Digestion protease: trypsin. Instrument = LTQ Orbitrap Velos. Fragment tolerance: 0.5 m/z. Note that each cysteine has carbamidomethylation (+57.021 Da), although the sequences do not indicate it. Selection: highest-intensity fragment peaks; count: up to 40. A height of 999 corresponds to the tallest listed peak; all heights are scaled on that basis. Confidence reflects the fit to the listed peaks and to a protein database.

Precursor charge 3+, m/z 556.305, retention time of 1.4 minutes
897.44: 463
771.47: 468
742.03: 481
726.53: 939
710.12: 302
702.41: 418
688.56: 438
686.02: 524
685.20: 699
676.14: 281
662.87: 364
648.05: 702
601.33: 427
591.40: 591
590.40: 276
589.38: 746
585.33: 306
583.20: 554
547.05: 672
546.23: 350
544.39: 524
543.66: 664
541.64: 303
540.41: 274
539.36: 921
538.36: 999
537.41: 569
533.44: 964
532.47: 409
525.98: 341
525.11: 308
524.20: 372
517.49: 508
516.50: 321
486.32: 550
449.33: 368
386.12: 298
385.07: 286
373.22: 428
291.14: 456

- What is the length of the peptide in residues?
  Residues: 15.

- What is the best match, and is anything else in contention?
  #1 ALLPDATDVWVIEPK (99%)

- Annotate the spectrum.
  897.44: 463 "unassigned"
771.47: 468 "y(6)"
742.03: 481 "y(13)^2"
726.53: 939 "unassigned"
710.12: 302 "unassigned"
702.41: 418 "unassigned"
688.56: 438 "unassigned"
686.02: 524 "unassigned"
685.20: 699 "unassigned"
676.14: 281 "unassigned"
662.87: 364 "unassigned"
648.05: 702 "b(12)^2"
601.33: 427 "unassigned"
591.40: 591 "b(11)^2"
590.40: 276 "unassigned"
589.38: 746 "unassigned"
585.33: 306 "y(5)"
583.20: 554 "unassigned"
547.05: 672 "unassigned"
546.23: 350 "unassigned"
544.39: 524 "unassigned"
543.66: 664 "unassigned"
541.64: 303 "unassigned"
540.41: 274 "unassigned"
539.36: 921 "unassigned"
538.36: 999 "unassigned"
537.41: 569 "unassigned"
533.44: 964 "unassigned"
532.47: 409 "unassigned"
525.98: 341 "unassigned"
525.11: 308 "unassigned"
524.20: 372 "unassigned"
517.49: 508 "unassigned"
516.50: 321 "unassigned"
486.32: 550 "y(4)"
449.33: 368 "unassigned"
386.12: 298 "y(6)^2"
385.07: 286 "unassigned"
373.22: 428 "y(3)"
291.14: 456 "unassigned"

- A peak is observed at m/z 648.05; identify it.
  m/z 648.05 is identified as b(12)^2, representing the first 12 residues (ALLPDATDVWVI), charge 2+.

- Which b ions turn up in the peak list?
  b11 and b12.